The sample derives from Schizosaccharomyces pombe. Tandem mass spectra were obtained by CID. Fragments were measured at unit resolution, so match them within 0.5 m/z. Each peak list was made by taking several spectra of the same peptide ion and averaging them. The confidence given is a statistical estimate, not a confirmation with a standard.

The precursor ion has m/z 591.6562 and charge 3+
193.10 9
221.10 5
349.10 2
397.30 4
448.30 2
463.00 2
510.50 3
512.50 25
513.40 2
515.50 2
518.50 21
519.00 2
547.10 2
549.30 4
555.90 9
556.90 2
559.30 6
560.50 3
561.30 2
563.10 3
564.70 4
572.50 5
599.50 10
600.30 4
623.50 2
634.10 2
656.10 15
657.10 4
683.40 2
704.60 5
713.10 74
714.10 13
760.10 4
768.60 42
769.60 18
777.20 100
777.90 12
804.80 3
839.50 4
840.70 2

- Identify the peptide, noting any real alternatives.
  1. GYQNLSSALDTILHIK	99%

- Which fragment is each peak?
  193.10 -> a2; 221.10 -> b2; 349.10 -> b3; 397.30 -> y3; 510.50 -> y4; 512.50 -> y9^2; 518.50 -> y14^3; 555.90 -> y10^2; 559.30 -> b5-NH3; 599.50 -> y11^2; 656.10 -> y12^2; 713.10 -> y13^2; 777.20 -> y14^2; 839.50 -> y7